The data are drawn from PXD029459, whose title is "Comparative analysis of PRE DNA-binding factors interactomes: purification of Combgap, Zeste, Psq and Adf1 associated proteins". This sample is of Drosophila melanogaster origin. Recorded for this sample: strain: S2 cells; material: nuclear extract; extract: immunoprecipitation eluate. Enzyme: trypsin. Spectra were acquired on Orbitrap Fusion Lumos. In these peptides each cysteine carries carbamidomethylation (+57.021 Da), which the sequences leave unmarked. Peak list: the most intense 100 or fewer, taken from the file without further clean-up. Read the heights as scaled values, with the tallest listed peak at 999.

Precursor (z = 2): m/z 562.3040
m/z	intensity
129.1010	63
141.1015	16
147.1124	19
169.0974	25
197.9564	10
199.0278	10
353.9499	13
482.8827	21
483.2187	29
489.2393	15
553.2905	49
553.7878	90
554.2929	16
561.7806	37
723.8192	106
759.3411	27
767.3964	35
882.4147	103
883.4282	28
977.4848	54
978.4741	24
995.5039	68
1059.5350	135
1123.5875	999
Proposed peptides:
  KIDKEAYEK (99%)
Molecular formula: C50H82N12O17 | Precursor error: +1.2 ppm | Matched intensity: 26% | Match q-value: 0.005 | From protein: Heat shock protein 83 (Gp93, Q9VAY2) | Location: 473-481
Annotation: 882.4147 = y(7), 553.7878 = precursor-NH3++, 995.5039 = y(8), 129.1010 = y(1)-H2O, 977.4848 = b(8), 553.2905 = precursor-H2O++, 767.3964 = y(6), 978.4741 = y(8)-NH3, 147.1124 = y(1), 554.2929 = precursor-NH3++ isotope